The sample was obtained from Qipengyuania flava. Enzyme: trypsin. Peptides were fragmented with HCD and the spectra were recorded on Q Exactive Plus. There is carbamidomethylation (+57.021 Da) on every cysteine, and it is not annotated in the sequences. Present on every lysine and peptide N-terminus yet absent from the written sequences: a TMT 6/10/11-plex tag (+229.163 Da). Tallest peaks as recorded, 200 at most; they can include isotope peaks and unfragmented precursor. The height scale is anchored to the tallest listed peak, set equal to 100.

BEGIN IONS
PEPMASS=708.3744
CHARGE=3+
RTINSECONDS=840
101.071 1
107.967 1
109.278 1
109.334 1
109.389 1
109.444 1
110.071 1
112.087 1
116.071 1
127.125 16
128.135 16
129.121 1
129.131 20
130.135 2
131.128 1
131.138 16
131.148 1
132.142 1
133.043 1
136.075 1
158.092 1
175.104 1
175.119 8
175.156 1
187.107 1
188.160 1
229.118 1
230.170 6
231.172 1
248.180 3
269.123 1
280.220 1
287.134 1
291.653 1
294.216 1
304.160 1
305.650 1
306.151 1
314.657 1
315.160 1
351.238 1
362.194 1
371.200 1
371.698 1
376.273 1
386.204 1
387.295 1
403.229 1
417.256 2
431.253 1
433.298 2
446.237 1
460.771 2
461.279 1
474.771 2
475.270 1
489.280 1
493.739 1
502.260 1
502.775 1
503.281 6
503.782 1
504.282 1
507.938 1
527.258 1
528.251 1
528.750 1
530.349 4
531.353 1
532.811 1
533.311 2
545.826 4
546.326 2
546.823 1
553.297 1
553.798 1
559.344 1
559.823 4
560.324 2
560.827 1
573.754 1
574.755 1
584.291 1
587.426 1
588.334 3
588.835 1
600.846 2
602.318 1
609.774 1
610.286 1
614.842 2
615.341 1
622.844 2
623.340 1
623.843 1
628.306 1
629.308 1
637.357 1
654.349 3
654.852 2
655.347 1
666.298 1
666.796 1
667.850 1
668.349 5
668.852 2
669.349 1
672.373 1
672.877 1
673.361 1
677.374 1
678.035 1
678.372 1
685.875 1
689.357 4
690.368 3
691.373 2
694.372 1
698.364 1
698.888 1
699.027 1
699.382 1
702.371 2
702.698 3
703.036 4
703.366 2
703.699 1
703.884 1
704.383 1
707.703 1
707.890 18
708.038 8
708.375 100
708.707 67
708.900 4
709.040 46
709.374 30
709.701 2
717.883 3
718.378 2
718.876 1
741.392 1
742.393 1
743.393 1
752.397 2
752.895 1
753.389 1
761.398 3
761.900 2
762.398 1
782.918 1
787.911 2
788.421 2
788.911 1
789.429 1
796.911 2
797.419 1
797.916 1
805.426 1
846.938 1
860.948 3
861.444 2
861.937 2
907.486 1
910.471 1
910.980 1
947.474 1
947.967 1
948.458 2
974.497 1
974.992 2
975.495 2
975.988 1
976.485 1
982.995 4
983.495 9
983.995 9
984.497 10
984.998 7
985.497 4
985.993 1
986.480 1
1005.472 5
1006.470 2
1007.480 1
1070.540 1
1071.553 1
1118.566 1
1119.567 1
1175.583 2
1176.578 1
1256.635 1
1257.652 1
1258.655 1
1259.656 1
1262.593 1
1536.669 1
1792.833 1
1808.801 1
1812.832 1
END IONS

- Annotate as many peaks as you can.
  175.119 is y1 +R; 304.160 is y2 +E; 403.229 is y3 +V; 602.318 is y5 +AQ; 689.357 is y6 +S; 788.421 is y7 +V; 948.458 is y8 +C; 1005.472 is y9 +G; 1118.566 is y10 +L; 1175.583 is y11 +G; 1536.669 is y14 +NCS; 587.426 is b1 +K; 294.216 is b1++; 351.238 is b2++ +N; 431.253 is b3++ +C; 474.771 is b4++ +S; 503.281 is b5++ +G; 559.823 is b6++ +L; 588.334 is b7++ +G; 668.349 is b8++ +C; 717.883 is b9++ +V; 761.398 is b10++ +S; 796.911 is b11++ +A; 860.948 is b12++ +Q; 910.471 is b13++ +V; 974.992 is b14++ +E; 158.092 is y1-NH3; 287.134 is y2-NH3; 386.204 is y3-NH3; 752.397 is b10-H2O++; 787.911 is b11-H2O++; 702.371 is parent-H2O+++; 702.698 is parent-NH3+++; 708.375 is parent+++; 187.107 is int. VS; 229.118 is int. VE; 101.071 is Q immonium; 112.087 is R-NH3 immonium; 133.043 is C(cam) immonium; 230.170 is whole tag; 127.125 is tag reporter; 128.135 is tag reporter; 129.131 is tag reporter; 130.135 is tag reporter; 131.138 is tag reporter; 131.148 is tag reporter; 132.142 is tag reporter iso1; 231.172 is whole tag iso1; 475.270 is b4++ iso1; 503.782 is b5++ iso1; 504.282 is b5++ iso2; 560.324 is b6++ iso1; 560.827 is b6++ iso2; 588.835 is b7++ iso1; 668.852 is b8++ iso1; 669.349 is b8++ iso2; 703.036 is parent-NH3+++ iso1; 703.366 is parent-NH3+++ iso2; 703.699 is parent-NH3+++ iso3; 708.707 is parent+++ iso1; 709.040 is parent+++ iso2; 709.374 is parent+++ iso3; 752.895 is b10-H2O++ iso1; 761.900 is b10++ iso1; 762.398 is b10++ iso2; 789.429 is y7 iso1; 797.419 is b11++ iso1; 797.916 is b11++ iso2; 861.444 is b12++ iso1; 910.980 is b13++ iso1; 975.495 is b14++ iso1; 1006.470 is y9 iso1; 1007.480 is y9 iso2; 1119.567 is y10 iso1; 1176.578 is y11 iso1

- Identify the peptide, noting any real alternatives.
  KNCSGLGCVSAQVER
Assignment confidence: 0.99

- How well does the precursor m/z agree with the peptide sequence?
  Expected m/z 708.3749; deviation -0.7 ppm.

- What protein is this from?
  Endonuclease (D0Y83_00050, A0A5P6N7E7), residues 111 to 125 (not unique: other genes encoding it, 1).

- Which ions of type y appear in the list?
  y1, y2, y3, y5, y6, y7, y8, y9, y10, y11 and y14.

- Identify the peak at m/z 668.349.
  Ion: b8++. m/z: 668.349. Corresponds to the first 8 residues (KNCSGLGC), charge 2+.